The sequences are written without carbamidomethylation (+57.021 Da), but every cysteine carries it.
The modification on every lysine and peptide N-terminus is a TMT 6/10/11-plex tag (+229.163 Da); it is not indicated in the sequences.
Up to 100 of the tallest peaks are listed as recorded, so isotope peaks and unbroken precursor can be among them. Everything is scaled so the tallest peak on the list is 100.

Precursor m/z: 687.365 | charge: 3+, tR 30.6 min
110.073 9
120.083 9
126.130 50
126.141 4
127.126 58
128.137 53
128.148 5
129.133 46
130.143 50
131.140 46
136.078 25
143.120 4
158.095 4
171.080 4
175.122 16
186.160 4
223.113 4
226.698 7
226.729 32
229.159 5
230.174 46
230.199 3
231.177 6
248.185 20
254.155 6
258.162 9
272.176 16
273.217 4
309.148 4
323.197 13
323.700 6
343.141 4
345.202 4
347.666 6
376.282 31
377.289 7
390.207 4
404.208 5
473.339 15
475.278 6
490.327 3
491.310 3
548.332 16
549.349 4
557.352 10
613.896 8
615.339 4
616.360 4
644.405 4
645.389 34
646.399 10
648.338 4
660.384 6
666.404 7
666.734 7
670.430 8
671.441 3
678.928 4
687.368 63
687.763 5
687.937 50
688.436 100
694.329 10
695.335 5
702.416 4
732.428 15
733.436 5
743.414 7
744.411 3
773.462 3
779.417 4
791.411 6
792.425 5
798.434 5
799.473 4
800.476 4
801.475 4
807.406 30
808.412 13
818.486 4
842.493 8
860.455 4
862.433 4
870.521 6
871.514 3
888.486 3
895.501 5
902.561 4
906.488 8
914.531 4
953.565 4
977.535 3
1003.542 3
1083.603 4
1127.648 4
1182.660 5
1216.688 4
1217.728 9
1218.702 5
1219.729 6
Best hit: M[Oxidation]MEGIVATSYSPGDK - 50%; else MM[Oxidation]EGIVATSYSPGDK - 45%
These differ only in where the modification sits.
Observed mass: 2059.073 Da
Peaks accounted for for the first candidate:
126.130 → reporter
127.126 → reporter
128.137 → reporter
129.133 → reporter
130.143 → reporter
131.140 → reporter
136.078 → immonium Y
230.174 → whole tag
231.177 → whole tag iso1
323.197 → y4++
323.700 → y4++ iso1
376.282 → y1+
377.289 → y1+ iso1
491.310 → y2+
548.332 → y3+
645.389 → y4+
646.399 → y4+ iso1
687.368 → precursor+++
694.329 → b4+
695.335 → b4+ iso1
732.428 → y5+
733.436 → y5+ iso1
743.414 → b5-CH4SO+
744.411 → b5-CH4SO+ iso1
779.417 → a5+
807.406 → b5+
808.412 → b5+ iso1
888.486 → b6-H2O+
895.501 → y6+
906.488 → b6+
977.535 → b7+
1083.603 → y8+

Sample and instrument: In terms of species, the sample is from Arabidopsis thaliana. Whole 9-day-old seedlings treated 12 h with 5 µg/mL tunicamycin or untreated; urea lysis, TCA precipitation, trypsin digestion, TMT labelling, high-pH reverse-phase fractionation, nanoLC-MS/MS on Q Exactive Plus. Recorded for this sample: material: whole seedlings. Proteins were cut into peptides with trypsin. Fragment ions were generated by HCD.